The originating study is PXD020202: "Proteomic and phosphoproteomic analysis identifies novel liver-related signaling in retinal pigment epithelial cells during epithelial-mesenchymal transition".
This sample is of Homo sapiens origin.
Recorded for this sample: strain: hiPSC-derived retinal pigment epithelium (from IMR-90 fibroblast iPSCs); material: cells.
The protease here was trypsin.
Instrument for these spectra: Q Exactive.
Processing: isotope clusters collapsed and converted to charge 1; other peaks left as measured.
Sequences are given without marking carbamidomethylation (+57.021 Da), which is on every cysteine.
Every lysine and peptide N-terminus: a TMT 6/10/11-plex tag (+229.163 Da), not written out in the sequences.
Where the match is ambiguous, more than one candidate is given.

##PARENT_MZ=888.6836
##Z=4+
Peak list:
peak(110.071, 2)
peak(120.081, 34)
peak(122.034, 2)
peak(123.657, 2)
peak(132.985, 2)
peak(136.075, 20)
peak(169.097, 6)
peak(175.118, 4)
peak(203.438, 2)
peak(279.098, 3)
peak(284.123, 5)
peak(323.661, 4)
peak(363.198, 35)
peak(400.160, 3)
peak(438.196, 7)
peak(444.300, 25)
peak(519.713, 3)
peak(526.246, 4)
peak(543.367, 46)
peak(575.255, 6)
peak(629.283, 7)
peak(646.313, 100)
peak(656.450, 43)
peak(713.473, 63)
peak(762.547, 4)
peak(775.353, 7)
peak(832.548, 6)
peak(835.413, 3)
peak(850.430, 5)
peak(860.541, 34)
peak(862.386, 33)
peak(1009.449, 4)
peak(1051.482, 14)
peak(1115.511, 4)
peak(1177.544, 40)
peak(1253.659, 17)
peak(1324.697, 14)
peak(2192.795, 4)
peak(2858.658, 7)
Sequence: TLVLGFYDDAPPQDHFLTDPAFSEPADSTR
Est. probability: 90%
Modified residues: only the fixed ones
Chemical formula: C158[13C]4H236N37[15N]O52
Theoretical neutral mass: 3550.7095 Da
Mass error: -1.2 ppm
Share of listed intensity explained: 91%
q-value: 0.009
Protein's organism: Homo sapiens
Measured neutral mass: 3550.705 Da
Order taken from the database: T1-L2, Y7-D9, P11-D19, P20-A21, P25-D27, S28-T29
Assigned peaks: 175.118: y1, 363.198: y3, 646.313: y6, 323.661: y6++, 775.353: y7, 862.386: y8, 1009.449: y9, 1177.544: y11, 444.300: b2, 543.367: b3, 656.450: b4, 713.473: b5, 860.541: b6, 1253.659: b9, 1324.697: b10, 629.283: y6-NH3, 832.548: a6, 169.097: internal-AP, 279.098: internal-YD, 284.123: internal-DAP, 400.160: internal-DHF, 438.196: internal-PPQD, 575.255: internal-PPQDH, 110.071: immonium H, 120.081: immonium F, 136.075: immonium Y